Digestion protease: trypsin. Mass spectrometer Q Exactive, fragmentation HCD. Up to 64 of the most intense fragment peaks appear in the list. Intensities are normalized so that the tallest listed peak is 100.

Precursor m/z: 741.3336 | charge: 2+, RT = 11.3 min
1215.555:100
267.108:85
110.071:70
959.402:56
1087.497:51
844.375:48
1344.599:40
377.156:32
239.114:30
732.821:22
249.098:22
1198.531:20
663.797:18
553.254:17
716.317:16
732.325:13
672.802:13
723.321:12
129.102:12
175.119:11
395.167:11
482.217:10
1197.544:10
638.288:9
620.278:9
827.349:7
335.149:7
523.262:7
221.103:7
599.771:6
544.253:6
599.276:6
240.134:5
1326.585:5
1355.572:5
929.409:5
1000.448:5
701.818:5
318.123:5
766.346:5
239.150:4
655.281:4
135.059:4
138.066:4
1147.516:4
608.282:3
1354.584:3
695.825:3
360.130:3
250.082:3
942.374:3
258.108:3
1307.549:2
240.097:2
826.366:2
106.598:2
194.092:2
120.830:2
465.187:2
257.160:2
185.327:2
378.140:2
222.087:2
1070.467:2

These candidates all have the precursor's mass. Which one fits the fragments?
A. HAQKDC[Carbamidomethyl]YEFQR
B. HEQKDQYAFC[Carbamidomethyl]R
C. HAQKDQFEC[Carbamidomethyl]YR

Candidate B. b and y ions matched to peaks: 4 for A, 22 for B and 4 for C.

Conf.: firm, 99%
Fragment ions:
ion	m/z
Imm-H	110.071
y1	175.119
a2	239.114
internal-EQ-H2O	240.097
b2-H2O	249.098
internal-QK	257.160
internal-EQ	258.108
b2	267.108
y2-NH3	318.123
y2	335.149
b3-H2O	377.156
b3-NH3	378.140
b3	395.167
y3-NH3	465.187
y3	482.217
b4	523.262
y8²⁺	544.253
y4	553.254
y9-H2O²⁺	599.276
y9-NH3²⁺	599.771
y9²⁺	608.282
b5-H2O	620.278
b5	638.288
y10-H2O²⁺	663.797
y10²⁺	672.802
y5	716.317
p-H2O²⁺	732.325
p-NH3²⁺	732.821
b6	766.346
y6-NH3	827.349
y6	844.375
b7	929.409
y7-NH3	942.374
y7	959.402
b8	1000.448
y8-NH3	1070.467
y8	1087.497
b9	1147.516
y9-H2O	1197.544
y9-NH3	1198.531
y9	1215.555
b10	1307.549
y10-H2O	1326.585
y10	1344.599